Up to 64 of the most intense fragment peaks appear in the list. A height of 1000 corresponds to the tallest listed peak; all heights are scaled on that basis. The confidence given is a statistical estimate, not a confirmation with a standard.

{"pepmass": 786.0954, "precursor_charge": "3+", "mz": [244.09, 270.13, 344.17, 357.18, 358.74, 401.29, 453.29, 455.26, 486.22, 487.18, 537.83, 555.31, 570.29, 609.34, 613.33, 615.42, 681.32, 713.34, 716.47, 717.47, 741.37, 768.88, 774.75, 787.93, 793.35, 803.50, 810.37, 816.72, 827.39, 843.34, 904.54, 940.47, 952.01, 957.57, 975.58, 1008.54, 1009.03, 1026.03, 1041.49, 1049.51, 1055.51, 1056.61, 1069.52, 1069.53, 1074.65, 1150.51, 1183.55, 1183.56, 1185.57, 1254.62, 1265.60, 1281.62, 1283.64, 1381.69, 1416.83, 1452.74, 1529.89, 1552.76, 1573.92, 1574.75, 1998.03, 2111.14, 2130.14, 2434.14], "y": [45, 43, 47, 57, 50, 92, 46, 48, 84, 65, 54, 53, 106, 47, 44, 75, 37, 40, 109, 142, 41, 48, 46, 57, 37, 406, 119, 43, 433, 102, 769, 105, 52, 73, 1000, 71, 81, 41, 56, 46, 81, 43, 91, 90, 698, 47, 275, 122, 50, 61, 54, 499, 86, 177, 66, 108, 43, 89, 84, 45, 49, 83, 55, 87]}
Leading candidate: NLINDAGEIQDVVATSTK(+86.04)ILR
Assignment confidence: strong
Modifications: hydroxyisobutyrylation on K18
Molecular formula: C101H174N28O36
Error: -0.1 ppm
Share of listed intensity explained: 63%
From protein: Enoyl-CoA delta isomerase 3, peroxisomal (Eci3, Q78JN3)
Species: Mus musculus
Order not shown by the fragments: N1-I3, A6-E8, Q10-D11, I19-R21
Assigned peaks: int IQD = 357.18; y5++ = 358.74; y3+ = 401.29; b4+ = 455.26; int EIQD = 486.22; y9++ = 537.83; b5+ = 570.29; y4+ = 615.42; b7-NH3+ = 681.32; y5+ = 716.47; y6+ = 803.50; b8-NH3+ = 810.37; b8+ = 827.39; y7+ = 904.54; b9+ = 940.47; y8-H2O+ = 957.57; y8+ = 975.58; y18++ = 1008.54; b19-H2O++ = 1026.03; y9+ = 1074.65; b11+ = 1183.56; b12-NH3+ = 1265.60; b13+ = 1381.69; b14+ = 1452.74; y13+ = 1529.89; y18-H2O+ = 1998.03; y19-H2O+ = 2111.14

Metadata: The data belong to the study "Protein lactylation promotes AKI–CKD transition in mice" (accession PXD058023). Sample organism: Mus musculus. The sample was digested using trypsin. The measurements were made on timsTOF Pro. Where isotope peaks gave a fragment's charge, it was converted to its singly charged m/z.